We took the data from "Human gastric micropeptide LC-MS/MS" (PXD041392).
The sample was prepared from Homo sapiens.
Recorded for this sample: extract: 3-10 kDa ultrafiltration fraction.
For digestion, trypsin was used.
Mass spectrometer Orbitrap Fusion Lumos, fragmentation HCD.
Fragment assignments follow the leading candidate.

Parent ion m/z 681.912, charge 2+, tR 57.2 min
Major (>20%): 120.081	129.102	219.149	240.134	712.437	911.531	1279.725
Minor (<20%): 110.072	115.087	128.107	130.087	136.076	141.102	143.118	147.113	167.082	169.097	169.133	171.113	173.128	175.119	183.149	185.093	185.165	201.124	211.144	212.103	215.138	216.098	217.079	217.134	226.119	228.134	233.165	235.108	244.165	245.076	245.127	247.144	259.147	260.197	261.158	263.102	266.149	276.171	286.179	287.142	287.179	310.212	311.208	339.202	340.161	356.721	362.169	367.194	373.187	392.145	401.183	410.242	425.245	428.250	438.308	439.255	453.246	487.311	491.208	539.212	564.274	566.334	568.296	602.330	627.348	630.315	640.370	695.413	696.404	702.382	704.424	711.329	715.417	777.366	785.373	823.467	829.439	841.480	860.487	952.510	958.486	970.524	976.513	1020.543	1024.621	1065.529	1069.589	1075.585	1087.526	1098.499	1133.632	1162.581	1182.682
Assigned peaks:
ion	m/z
a2+	141.102
b2+	169.097
y1+	175.119
b3+	240.134
a4+	311.208
b4+	339.202
y5+	602.330
y6+	715.417
y8+	911.531
y9+	1024.621
ID: [Delta:H(2)C(2)]-AAAVLPVLDLAQR (0.35); alternatively something unlisted (0.65)